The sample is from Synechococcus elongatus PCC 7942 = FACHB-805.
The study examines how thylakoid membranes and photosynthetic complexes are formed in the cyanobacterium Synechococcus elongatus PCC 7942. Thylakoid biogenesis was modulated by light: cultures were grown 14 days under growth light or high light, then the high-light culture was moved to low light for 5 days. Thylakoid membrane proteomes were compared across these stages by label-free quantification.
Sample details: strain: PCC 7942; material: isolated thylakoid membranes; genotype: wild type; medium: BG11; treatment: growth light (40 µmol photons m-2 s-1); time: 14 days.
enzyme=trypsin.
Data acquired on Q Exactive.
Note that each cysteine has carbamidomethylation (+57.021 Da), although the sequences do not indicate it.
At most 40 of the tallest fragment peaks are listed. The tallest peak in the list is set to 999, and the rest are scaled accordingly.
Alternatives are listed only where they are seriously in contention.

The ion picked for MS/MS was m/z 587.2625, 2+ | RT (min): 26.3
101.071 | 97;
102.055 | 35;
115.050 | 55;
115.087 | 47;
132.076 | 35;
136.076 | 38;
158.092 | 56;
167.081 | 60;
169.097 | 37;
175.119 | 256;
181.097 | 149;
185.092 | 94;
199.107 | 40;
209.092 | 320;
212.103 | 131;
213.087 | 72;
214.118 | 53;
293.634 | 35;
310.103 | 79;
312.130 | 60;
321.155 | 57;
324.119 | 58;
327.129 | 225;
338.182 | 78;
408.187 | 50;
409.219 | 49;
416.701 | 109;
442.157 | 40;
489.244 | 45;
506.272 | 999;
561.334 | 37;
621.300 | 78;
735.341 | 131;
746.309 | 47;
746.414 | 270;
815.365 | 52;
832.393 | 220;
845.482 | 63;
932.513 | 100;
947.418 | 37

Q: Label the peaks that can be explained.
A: a1 102.055; immonium Y 136.076; y1-NH3 158.092; PA internal 169.097; y1 175.119; PD-CO internal 185.092; a2 199.107; b2-H2O 209.092; PN internal 212.103; PD internal 213.087; y2-NH3 321.155; b3-H2O 324.119; DPN internal 327.129; y2 338.182; y7-NH3++ 408.187; y3 409.219; y7++ 416.701; DPND internal 442.157; y4-NH3 489.244; y4 506.272; y5 621.300; y6 735.341; y7-NH3 815.365; y7 832.393; y8 947.418

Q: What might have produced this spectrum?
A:
1. EPDPNDPAYR	99%
Probably mixed in: GGQSVGQATLTR (2+), giving b2 115.050; y5 561.334; y7 746.414; y8 845.482; y9 932.513